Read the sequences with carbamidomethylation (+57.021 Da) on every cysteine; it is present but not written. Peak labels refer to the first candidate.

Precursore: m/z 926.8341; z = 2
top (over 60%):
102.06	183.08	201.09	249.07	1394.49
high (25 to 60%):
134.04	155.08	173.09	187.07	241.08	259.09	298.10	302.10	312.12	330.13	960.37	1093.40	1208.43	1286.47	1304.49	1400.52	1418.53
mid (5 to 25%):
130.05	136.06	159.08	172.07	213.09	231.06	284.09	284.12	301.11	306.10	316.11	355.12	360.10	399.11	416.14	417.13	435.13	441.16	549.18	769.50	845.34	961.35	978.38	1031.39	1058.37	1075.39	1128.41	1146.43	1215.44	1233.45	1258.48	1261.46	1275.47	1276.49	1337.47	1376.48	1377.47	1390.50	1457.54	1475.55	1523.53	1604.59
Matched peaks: y_1 +D = 134.04, y_2 +D = 249.07, y_4 +GE = 435.13, y_5 +N = 549.18, y_9 = 978.38, y_10 +D = 1093.40, y_11 +D = 1208.43, y_12 +E = 1337.47, y_13 +G = 1394.49, y_14 +E = 1523.53, b_2 +EA = 201.09, b_3 +E = 330.13, b_9 = 1031.39, b_10 +D = 1146.43, b_11 +S = 1233.45, b_12 +A = 1304.49, b_13 +N = 1418.53, b_14 +G = 1475.55, b_15 +E = 1604.59, y_2-H2O = 231.06, y_3-H2O = 360.10, y_4-H2O = 417.13, y_9-H2O = 960.37, y_9-NH3 = 961.35, y_10-H2O = 1075.39, y_13-H2O = 1376.48, y_13-NH3 = 1377.47, b_2-H2O = 183.08, b_3-H2O = 312.12, b_4-H2O = 441.16, b_10-H2O = 1128.41, b_11-H2O = 1215.44, b_12-H2O = 1286.47, b_13-H2O = 1400.52, b_14-H2O = 1457.54, a_1 = 102.06, a_2 = 173.09, a_12 = 1276.49, int. SA = 159.08, int. NG = 172.07, int. EG = 187.07, int. EE-H2O = 241.08, int. EE = 259.09, int. GED-H2O = 284.09, int. EEG-H2O = 298.10, int. NGE = 301.11, int. GED = 302.10, int. EEG = 316.11, int. NGED = 416.14
Assignment: EAEEGEDDRDSANGEDD - almost certain, 99%
Chemical formula: C68H101N21O40
Precursor mass error: +1.2 ppm
Bonds covered: 15 of 16

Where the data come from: Species: Homo sapiens. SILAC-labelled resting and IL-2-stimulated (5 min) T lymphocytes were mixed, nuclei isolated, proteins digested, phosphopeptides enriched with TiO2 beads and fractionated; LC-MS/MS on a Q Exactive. The sample: material: T lymphocyte nuclei; extract: TiO2 phosphopeptide enrichment; silac mix: resting vs IL-2 stimulated 5 min. Acquired with HCD fragmentation.